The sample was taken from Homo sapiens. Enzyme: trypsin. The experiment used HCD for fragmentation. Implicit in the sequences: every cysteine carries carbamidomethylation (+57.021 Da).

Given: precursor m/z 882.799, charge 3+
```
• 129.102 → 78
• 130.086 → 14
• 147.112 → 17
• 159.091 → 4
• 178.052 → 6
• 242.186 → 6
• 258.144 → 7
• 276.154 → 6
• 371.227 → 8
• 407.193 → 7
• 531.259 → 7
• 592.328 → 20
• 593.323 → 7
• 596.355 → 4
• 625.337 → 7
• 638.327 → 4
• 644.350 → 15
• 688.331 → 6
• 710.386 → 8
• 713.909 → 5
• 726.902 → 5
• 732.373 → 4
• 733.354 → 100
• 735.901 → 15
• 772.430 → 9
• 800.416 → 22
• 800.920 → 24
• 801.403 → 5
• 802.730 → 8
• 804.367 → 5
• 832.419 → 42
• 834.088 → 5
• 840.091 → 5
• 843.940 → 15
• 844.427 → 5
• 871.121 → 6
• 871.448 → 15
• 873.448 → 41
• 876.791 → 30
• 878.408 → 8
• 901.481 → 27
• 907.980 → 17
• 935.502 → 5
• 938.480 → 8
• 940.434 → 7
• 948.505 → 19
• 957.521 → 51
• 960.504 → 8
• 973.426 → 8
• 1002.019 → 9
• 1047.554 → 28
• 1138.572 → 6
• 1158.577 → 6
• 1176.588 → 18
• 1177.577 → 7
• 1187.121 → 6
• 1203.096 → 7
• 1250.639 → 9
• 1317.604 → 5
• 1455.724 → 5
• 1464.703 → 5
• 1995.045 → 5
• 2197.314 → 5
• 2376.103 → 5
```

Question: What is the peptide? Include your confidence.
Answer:
  KLECLKEPGKTSVESKVPTQMEK (prob. 99%)

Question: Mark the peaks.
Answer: y1-H2O 129.102, y1-NH3 130.086, y1 147.112, b2 242.186, y2-H2O 258.144, y2 276.154, b3 371.227, y3 407.193, b4 531.259, b10 2+ 592.328, y11 2+ 638.327, b5 644.350, b13-H2O 2+ 726.902, y13 2+ 732.373, y6 733.354, b13 2+ 735.901, b6 772.430, b14 2+ 800.416, b14 2+ isotope 800.920, y7 832.419, b15 2+ 843.940, y16 2+ 873.448, prec-H2O 3+ 876.791, b7 901.481, b16 2+ 907.980, b17-H2O 2+ 948.505, b17 2+ 957.521, y8 960.504, y18 2+ 1002.019, y9 1047.554, y20 2+ 1138.572, y10-H2O 1158.577, y10 1176.588, y21 2+ 1203.096, b22 2+ 1250.639

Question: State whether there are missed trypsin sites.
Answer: Yes: after K1, K6, K10 and K16 (4 in all).